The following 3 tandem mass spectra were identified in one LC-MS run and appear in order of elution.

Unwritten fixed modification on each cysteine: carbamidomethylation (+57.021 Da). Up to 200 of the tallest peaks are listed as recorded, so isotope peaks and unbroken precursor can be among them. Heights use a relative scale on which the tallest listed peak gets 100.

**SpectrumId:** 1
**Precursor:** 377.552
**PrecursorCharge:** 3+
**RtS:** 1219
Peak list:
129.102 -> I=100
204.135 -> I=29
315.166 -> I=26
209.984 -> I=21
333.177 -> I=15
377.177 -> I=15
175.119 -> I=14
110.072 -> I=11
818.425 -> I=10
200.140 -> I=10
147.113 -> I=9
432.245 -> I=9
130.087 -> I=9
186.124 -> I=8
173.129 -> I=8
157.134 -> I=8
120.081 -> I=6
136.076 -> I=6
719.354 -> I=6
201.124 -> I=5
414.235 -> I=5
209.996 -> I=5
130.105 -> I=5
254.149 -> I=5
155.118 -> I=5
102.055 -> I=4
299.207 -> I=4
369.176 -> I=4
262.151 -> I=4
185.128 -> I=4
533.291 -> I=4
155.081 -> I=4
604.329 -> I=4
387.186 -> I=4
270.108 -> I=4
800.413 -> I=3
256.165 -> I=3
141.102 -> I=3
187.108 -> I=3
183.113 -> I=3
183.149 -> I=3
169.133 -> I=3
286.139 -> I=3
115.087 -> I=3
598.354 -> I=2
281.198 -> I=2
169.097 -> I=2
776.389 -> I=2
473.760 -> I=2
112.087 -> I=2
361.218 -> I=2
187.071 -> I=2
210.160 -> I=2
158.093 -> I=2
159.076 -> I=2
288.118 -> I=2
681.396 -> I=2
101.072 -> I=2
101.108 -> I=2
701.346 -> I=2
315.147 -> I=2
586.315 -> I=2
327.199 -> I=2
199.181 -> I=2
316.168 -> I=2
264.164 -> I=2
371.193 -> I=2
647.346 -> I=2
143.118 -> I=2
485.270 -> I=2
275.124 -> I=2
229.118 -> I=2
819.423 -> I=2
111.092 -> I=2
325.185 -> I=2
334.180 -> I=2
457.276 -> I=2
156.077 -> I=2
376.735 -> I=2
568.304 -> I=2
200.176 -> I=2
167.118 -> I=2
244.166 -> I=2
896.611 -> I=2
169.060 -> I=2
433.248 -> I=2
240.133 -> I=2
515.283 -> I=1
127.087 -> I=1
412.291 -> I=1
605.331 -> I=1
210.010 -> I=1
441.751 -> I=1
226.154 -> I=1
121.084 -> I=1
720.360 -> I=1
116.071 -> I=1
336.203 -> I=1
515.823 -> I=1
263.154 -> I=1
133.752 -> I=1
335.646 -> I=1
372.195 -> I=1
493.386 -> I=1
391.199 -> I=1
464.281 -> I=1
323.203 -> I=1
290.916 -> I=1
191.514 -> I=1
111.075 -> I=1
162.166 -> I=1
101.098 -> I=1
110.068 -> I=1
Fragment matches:
147.113	y1
204.135	y2
333.177	y3
432.245	y4
533.291	y5
604.329	y6
719.354	y7
818.425	y8
473.760	y9^2+
185.128	b2
412.291	b4
264.164	b5^2+
598.354	b6
129.102	y1-H2O
130.087	y1-NH3
186.124	y2-H2O
187.108	y2-NH3
315.166	y3-H2O
414.235	y4-H2O
515.283	y5-H2O
586.315	y6-H2O
701.346	y7-H2O
800.413	y8-H2O
167.118	b2-H2O
681.396	b7-H2O
157.134	a2
270.108	internal-DAT-H2O
286.139	internal-VDA
288.118	internal-DAT
299.207	internal-AKV
387.186	internal-VDAT
101.108	immonium K
102.055	immonium E
130.105	y1-H2O 13C
316.168	y3-H2O 13C
334.180	y3 13C
433.248	y4 13C
605.331	y6 13C
720.360	y7 13C
819.423	y8 13C
Top hit: LAKVDATVEGK
Reliability: 0.99
Lower-ranked matches: none
Chemical formula: C49H87N13O17
Cleavages seen: 9 of 10

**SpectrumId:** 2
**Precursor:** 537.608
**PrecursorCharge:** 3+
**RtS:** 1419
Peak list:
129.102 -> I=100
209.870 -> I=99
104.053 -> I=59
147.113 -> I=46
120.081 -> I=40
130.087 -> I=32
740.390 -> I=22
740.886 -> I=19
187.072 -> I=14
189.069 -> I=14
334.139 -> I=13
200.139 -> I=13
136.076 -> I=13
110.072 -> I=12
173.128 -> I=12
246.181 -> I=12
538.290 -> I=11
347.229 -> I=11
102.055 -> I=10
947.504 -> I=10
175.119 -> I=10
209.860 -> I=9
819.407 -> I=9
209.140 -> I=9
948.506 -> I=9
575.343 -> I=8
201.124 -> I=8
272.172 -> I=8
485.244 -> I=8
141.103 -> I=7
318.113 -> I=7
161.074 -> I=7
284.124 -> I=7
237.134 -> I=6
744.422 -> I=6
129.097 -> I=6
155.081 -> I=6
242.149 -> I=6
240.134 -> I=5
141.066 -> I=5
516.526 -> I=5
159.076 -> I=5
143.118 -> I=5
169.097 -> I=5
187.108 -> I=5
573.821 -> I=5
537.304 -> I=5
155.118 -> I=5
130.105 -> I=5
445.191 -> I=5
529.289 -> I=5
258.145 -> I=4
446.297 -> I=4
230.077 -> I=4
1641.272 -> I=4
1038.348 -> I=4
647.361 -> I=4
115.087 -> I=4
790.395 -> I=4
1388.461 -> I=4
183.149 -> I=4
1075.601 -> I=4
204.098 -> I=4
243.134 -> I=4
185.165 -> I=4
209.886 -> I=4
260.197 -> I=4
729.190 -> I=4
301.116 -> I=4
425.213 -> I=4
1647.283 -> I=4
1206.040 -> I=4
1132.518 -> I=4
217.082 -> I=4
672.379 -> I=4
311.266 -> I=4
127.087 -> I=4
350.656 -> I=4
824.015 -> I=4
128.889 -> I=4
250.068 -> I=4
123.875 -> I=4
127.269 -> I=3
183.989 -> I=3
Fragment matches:
147.113	y1
246.181	y2
347.229	y3
446.297	y4
575.343	y5
819.407	y7
947.504	y8
1075.601	y9
573.821	y10^2+
647.361	y11^2+
740.390	y13^2+
189.069	b2
318.113	b3
129.102	y1-H2O
130.087	y1-NH3
161.074	a2
334.139	internal-GEF
445.191	internal-DEVT
102.055	immonium E
104.053	immonium M
120.081	immonium F
130.105	y1-H2O 13C
740.886	y13^2+ 13C
948.506	y8 13C
Top hit: MGEFAKKEDEVTVK
Reliability: 0.99
Lower-ranked matches: none
Chemical formula: C70H115N17O24S
Cleavages seen: 12 of 13

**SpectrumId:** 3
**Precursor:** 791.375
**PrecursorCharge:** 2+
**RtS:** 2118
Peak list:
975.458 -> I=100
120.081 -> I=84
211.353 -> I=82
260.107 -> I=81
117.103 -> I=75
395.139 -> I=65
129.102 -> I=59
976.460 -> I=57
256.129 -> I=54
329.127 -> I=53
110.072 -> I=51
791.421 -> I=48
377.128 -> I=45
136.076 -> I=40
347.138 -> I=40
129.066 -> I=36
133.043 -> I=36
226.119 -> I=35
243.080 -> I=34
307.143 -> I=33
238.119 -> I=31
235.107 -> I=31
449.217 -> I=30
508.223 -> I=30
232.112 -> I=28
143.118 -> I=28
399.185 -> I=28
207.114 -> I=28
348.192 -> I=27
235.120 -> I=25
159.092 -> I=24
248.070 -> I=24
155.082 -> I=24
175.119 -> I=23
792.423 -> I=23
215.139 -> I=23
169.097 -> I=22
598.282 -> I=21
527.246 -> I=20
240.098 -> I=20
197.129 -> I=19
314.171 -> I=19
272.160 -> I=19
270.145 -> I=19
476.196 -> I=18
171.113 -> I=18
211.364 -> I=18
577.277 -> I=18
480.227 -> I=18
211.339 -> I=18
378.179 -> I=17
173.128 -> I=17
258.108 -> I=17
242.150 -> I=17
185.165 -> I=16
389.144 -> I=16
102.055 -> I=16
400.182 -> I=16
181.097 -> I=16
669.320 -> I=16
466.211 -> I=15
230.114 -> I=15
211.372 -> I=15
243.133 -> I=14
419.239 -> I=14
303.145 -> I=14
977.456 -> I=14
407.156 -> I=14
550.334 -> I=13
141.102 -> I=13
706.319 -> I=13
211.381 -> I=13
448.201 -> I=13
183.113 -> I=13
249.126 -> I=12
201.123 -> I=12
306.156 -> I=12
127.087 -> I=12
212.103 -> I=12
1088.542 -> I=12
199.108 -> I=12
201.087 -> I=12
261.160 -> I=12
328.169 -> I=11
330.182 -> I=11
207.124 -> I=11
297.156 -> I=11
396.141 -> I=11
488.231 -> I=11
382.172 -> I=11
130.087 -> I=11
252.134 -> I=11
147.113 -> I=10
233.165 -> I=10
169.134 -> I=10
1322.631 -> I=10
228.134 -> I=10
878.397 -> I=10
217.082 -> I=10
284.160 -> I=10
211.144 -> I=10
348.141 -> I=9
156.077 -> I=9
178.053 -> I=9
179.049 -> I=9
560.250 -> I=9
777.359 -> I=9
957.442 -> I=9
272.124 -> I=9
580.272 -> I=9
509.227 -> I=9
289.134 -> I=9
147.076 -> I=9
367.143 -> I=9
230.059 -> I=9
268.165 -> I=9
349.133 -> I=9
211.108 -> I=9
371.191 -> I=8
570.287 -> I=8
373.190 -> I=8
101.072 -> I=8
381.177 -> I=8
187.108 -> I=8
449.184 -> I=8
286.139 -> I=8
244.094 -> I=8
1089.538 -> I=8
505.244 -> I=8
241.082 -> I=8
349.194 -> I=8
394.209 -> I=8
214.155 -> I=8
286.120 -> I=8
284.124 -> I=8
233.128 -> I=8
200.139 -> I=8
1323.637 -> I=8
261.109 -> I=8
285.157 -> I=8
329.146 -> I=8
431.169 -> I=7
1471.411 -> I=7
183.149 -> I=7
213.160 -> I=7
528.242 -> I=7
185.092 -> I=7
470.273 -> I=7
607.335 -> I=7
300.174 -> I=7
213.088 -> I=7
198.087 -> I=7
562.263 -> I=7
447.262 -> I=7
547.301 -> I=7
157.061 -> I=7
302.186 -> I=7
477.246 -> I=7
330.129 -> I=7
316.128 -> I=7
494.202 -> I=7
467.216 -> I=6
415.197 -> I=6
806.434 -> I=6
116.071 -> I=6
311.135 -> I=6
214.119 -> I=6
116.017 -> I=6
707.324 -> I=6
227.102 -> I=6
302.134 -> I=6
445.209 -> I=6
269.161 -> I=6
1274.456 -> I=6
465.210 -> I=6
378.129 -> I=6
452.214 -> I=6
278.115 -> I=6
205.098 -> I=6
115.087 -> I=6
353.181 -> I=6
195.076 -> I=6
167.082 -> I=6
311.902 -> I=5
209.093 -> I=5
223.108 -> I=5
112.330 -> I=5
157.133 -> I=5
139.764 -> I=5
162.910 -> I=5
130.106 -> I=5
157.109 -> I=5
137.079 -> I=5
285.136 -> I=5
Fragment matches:
147.113	y1
307.143	y2
378.179	y3
449.217	y4
577.277	y5
706.319	y6
777.359	y7
878.397	y8
975.458	y9
488.231	y9^2+
1088.542	y10
1322.631	y12
260.107	b2
347.138	b3
494.202	b4
129.102	y1-H2O
130.087	y1-NH3
289.134	y2-H2O
560.250	y5-NH3
957.442	y9-H2O
329.127	b3-H2O
476.196	b4-H2O
232.112	a2
466.211	a4
252.134	internal-PTA-H2O
270.145	internal-PTA
284.124	internal-TAE-H2O
302.134	internal-TAE
311.135	internal-AEQ-H2O
329.146	internal-AEQ
330.182	internal-SFL-H2O
348.192	internal-SFL
377.128	internal-CSF-H2O
395.139	internal-CSF
399.185	internal-PTAE
400.182	internal-AEQA
431.169	internal-QAAC
508.223	internal-CSFL
527.246	internal-PTAEQ
598.282	internal-PTAEQA
101.072	immonium Q
102.055	immonium E
120.081	immonium F
133.043	immonium C(cam)
130.106	y1-H2O 13C
261.109	b2 13C
330.129	b3-H2O 13C
348.141	b3 13C
349.194	internal-SFL 13C
378.129	internal-CSF-H2O 13C
396.141	internal-CSF 13C
467.216	a4 13C
509.227	internal-CSFL 13C
707.324	y6 13C
976.460	y9 13C
977.456	y9 13C2
1089.538	y10 13C
1323.637	y12 13C
Top hit: VCSFLPTAEQAACK
Reliability: 0.99
Lower-ranked matches: none
Chemical formula: C67H108N18O22S2
Cleavages seen: 12 of 13

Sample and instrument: The sample was obtained from Macrostomum lignano. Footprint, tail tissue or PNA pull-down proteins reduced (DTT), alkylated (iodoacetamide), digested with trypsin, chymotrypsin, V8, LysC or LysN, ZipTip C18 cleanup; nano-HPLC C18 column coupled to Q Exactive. Protein cleavage by trypsin. Mass spectrometer Q Exactive, fragmentation HCD.